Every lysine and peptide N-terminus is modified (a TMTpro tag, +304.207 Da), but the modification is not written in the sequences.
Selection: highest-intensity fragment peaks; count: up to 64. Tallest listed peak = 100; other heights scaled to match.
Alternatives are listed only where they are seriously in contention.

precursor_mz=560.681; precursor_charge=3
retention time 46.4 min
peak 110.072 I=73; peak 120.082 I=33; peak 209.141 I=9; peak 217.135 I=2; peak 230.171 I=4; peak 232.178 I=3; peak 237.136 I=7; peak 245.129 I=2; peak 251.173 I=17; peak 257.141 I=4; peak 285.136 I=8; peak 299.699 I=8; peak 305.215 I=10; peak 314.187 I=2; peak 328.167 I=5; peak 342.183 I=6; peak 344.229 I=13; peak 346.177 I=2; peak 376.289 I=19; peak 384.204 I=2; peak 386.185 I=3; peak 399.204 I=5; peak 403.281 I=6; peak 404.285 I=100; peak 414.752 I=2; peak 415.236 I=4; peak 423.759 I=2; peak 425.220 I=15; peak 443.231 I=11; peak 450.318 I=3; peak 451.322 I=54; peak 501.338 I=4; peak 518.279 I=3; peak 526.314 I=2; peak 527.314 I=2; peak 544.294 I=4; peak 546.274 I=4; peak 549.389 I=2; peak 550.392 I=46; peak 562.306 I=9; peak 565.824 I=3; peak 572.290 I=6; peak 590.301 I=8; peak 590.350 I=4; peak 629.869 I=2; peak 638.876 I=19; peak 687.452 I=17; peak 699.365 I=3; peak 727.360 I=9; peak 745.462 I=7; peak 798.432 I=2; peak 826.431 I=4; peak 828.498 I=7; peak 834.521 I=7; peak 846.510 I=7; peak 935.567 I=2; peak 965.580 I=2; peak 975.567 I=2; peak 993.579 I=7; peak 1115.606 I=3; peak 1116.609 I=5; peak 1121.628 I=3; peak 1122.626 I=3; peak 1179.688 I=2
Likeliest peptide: VPPFTFHVK
Match confidence: near certain
Elemental formula: C70[13C]14H128N14[15N]4O17; Theoretical neutral mass: 1679.0056 Da; Matched intensity: 80%; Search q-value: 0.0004; From protein: Caveolae-associated protein 1 (Cavin1, O54724); Residues whose order the peaks leave open: P3-F4
Fragment ions:
peak 110.072 I=73 [immonium H]; peak 120.082 I=33 [immonium F]; peak 209.141 I=9 [int(HV-CO)]; peak 217.135 I=2 [int(PF-CO)]; peak 230.171 I=4 [unknown]; peak 232.178 I=3 [unknown]; peak 237.136 I=7 [int(HV)]; peak 245.129 I=2 [int(PF)]; peak 251.173 I=17 [unknown]; peak 257.141 I=4 [int(FH-CO)]; peak 285.136 I=8 [int(FH)]; peak 299.699 I=8 [unknown]; peak 305.215 I=10 [cleaved tag]; peak 314.187 I=2 [unknown]; peak 328.167 I=5 [int(PFT-H2O)]; peak 342.183 I=6 [int(PPF)]; peak 344.229 I=13 [y3++]; peak 346.177 I=2 [int(PFT)]; peak 376.289 I=19 [a1]; peak 384.204 I=2 [int(FHV)]; peak 386.185 I=3 [int(TFH)]; peak 399.204 I=5 [unknown]; peak 403.281 I=6 [unknown]; peak 404.285 I=100 [b1]; peak 414.752 I=2 [unknown]; peak 415.236 I=4 [unknown]; peak 423.759 I=2 [unknown]; peak 425.220 I=15 [unknown]; peak 443.231 I=11 [int(PPFT)]; peak 450.318 I=3 [unknown]; peak 451.322 I=54 [y1]; peak 501.338 I=4 [b2]; peak 518.279 I=3 [unknown]; peak 526.314 I=2 [unknown]; peak 527.314 I=2 [unknown]; peak 544.294 I=4 [unknown]; peak 546.274 I=4 [unknown]; peak 549.389 I=2 [unknown]; peak 550.392 I=46 [y2]; peak 562.306 I=9 [unknown]; peak 565.824 I=3 [b7++]; peak 572.290 I=6 [unknown]; peak 590.301 I=8 [int(PPFTF)]; peak 590.350 I=4 [y7++]; peak 629.869 I=2 [y8-H2O++]; peak 638.876 I=19 [y8++]; peak 687.452 I=17 [y3]; peak 699.365 I=3 [unknown]; peak 727.360 I=9 [int(PPFTFH)]; peak 745.462 I=7 [b4]; peak 798.432 I=2 [unknown]; peak 826.431 I=4 [unknown]; peak 828.498 I=7 [b5-H2O]; peak 834.521 I=7 [y4]; peak 846.510 I=7 [b5]; peak 935.567 I=2 [y5]; peak 965.580 I=2 [a6]; peak 975.567 I=2 [b6-H2O]; peak 993.579 I=7 [b6]; peak 1115.606 I=3 [unknown]; peak 1116.609 I=5 [unknown]; peak 1121.628 I=3 [unknown]; peak 1122.626 I=3 [unknown]; peak 1179.688 I=2 [y7]

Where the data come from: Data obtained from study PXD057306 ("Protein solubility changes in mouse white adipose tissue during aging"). The sample comes from Mus musculus. The study examines how protein solubility (the insoluble proteome) changes in mouse white adipose tissue with aging. Soluble and insoluble tissue fractions were labeled with 18-plex TMT, pooled into one mix, and analyzed as a series of basic pH reverse phase fractions. Sample details: run type: fraction series; material: white adipose tissue; fraction: basic pH reverse phase fraction 12. Cleavage enzyme: trypsin. Mass spectrometer: Q Exactive HF. Fragmentation method: HCD.